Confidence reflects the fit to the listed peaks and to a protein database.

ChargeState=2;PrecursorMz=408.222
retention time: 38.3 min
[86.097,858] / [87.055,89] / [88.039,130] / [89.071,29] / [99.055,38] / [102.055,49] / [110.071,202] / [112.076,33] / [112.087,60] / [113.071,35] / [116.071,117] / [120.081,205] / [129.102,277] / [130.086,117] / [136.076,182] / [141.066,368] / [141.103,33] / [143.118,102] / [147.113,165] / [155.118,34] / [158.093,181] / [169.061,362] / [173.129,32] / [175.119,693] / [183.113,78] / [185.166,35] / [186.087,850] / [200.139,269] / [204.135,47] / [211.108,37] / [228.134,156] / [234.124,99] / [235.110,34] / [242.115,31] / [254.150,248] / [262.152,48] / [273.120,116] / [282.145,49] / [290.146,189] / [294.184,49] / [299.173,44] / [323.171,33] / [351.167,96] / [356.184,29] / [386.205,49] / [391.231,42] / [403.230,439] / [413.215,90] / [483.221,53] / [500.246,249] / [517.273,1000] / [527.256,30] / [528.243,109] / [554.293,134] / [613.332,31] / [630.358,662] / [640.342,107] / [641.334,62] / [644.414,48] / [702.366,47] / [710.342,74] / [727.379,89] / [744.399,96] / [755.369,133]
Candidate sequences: {"ANINIDR": 0.99}
Mods: none
Calculated mass: 814.4297 Da
Species: Bombyx mori
Precursor neutral mass: 814.429 Da
Order taken from the database: none
Peak annotations: [(86.10, "imm(L/I)"), (87.06, "imm(N)"), (88.04, "imm(D)"), (112.09, "imm(R-NH3)"), (158.09, "a_2+"), (169.06, "b_2-NH3+"), (175.12, "y_1+"), (186.09, "b_2+"), (200.14, "int. NI-CO"), (228.13, "int. NI"), (273.12, "y_2-NH3+"), (282.15, "b_3-NH3+"), (290.15, "y_2+"), (299.17, "b_3+"), (386.21, "y_3-NH3+"), (403.23, "y_3+"), (413.22, "b_4+"), (500.25, "y_4-NH3+"), (517.27, "y_4+"), (613.33, "y_5-NH3+"), (630.36, "y_5+"), (727.38, "y_6-NH3+"), (744.40, "y_6+")]

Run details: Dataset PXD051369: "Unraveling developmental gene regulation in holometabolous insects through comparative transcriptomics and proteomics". The sample material stems from Bombyx mori. Sample conditions: material: whole animal; time: egg, freshly laid (white); stage: egg. The protease here was trypsin. How were the spectra acquired? On Orbitrap Exploris 480, using HCD.